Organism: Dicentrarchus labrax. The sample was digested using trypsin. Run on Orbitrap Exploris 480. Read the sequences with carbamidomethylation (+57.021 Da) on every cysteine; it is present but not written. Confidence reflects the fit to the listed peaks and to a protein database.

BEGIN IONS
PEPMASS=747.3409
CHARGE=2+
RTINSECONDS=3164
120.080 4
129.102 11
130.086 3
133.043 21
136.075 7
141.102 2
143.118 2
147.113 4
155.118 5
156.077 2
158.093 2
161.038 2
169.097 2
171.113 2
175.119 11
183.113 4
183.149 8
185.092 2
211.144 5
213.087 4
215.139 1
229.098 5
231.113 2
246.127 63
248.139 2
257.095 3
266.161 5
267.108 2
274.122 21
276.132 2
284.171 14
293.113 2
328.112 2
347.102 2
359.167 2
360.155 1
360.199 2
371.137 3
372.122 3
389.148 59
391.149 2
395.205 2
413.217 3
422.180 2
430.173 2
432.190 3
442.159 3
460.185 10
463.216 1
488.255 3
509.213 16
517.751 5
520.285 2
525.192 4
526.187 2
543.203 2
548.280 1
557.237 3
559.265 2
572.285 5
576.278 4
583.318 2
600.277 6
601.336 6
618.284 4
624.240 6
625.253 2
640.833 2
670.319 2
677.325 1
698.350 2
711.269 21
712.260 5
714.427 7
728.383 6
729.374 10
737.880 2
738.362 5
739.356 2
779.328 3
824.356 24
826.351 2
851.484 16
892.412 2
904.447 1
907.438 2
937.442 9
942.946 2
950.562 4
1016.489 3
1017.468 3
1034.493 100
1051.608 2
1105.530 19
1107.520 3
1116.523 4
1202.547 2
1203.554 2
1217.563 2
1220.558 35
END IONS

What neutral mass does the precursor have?
1492.667 Da, calculated as (m/z − 1.00728) × 2.

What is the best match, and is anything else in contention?
* CLDAPILSDSSCR [high]

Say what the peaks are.
1034.493: y9, 246.127: a2, 389.148: b3, 1220.558: y11, 824.356: y7, 133.043: a1, 711.269: y6, 274.122: b2, 1105.530: y10, 509.213: y4, 175.119: y1, 460.185: b4, 937.442: y8, 183.149: PI-CO internal, 624.240: y5, 517.751: y9^2, 211.144: PI internal, 1016.489: y9-H2O, 1017.468: y9-NH3, 432.190: a4, 371.137: b3-H2O, 557.237: b5, 670.319: b6, 1203.554: y11-H2O iso1, 169.097: AP internal, 422.180: y3, 1202.547: y11-H2O, 141.102: AP-CO internal, 158.093: y1-NH3